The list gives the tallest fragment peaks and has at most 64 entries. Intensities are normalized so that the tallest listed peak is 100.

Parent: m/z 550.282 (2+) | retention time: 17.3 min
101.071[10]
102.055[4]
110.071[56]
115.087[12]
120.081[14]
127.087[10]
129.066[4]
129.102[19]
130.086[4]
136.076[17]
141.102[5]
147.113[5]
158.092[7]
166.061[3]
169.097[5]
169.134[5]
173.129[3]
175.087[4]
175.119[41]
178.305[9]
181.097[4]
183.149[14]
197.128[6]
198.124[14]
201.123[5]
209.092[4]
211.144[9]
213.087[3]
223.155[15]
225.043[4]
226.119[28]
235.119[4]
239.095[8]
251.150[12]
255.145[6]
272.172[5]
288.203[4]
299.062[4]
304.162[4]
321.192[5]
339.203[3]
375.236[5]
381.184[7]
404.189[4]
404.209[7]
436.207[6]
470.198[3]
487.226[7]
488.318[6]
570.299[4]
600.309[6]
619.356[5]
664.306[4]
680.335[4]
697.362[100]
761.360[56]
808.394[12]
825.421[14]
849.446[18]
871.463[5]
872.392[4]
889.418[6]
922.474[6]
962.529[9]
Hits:
* LPQPIM(+15.99)NDR | very strong, 99%
Modifications: oxidation on M6 | Calculated mass: 1098.5492 Da | Matched intensity: 45% | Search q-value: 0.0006 | Source protein: Cytochrome b-c1 complex subunit 7 (O3P69_011198, A0AAW0SWE5) | Residues: 51-59 | Protein's organism: Scylla paramamosain
Peak labels:
101.071[10] "Q immonium"
102.055[4] "unassigned"
110.071[56] "unassigned"
115.087[12] "unassigned"
120.081[14] "unassigned"
127.087[10] "unassigned"
129.066[4] "unassigned"
129.102[19] "unassigned"
130.086[4] "unassigned"
136.076[17] "unassigned"
141.102[5] "unassigned"
147.113[5] "unassigned"
158.092[7] "y1-NH3"
166.061[3] "unassigned"
169.097[5] "unassigned"
169.134[5] "unassigned"
173.129[3] "unassigned"
175.087[4] "unassigned"
175.119[41] "y1"
178.305[9] "unassigned"
181.097[4] "unassigned"
183.149[14] "a2"
197.128[6] "unassigned"
198.124[14] "unassigned"
201.123[5] "unassigned"
209.092[4] "unassigned"
211.144[9] "b2"
213.087[3] "unassigned"
223.155[15] "unassigned"
225.043[4] "unassigned"
226.119[28] "unassigned"
235.119[4] "unassigned"
239.095[8] "unassigned"
251.150[12] "unassigned"
255.145[6] "unassigned"
272.172[5] "unassigned"
288.203[4] "unassigned"
299.062[4] "unassigned"
304.162[4] "unassigned"
321.192[5] "b3-H2O"
339.203[3] "b3"
375.236[5] "unassigned"
381.184[7] "y6 2+"
404.189[4] "y3"
404.209[7] "unassigned"
436.207[6] "y7-H2O 2+"
470.198[3] "unassigned"
487.226[7] "y4-CH4SO"
488.318[6] "unassigned"
570.299[4] "unassigned"
600.309[6] "y5-CH4SO"
619.356[5] "unassigned"
664.306[4] "y5"
680.335[4] "unassigned"
697.362[100] "y6-CH4SO"
761.360[56] "y6"
808.394[12] "unassigned"
825.421[14] "y7-CH4SO"
849.446[18] "unassigned"
871.463[5] "unassigned"
872.392[4] "y7-NH3"
889.418[6] "y7"
922.474[6] "y8-CH4SO"
962.529[9] "unassigned"

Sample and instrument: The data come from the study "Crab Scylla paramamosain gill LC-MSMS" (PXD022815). The sample was taken from Scylla paramamosain. The sample was digested using trypsin. Mass spectrometer: Orbitrap Fusion Lumos. Fragmentation method: HCD.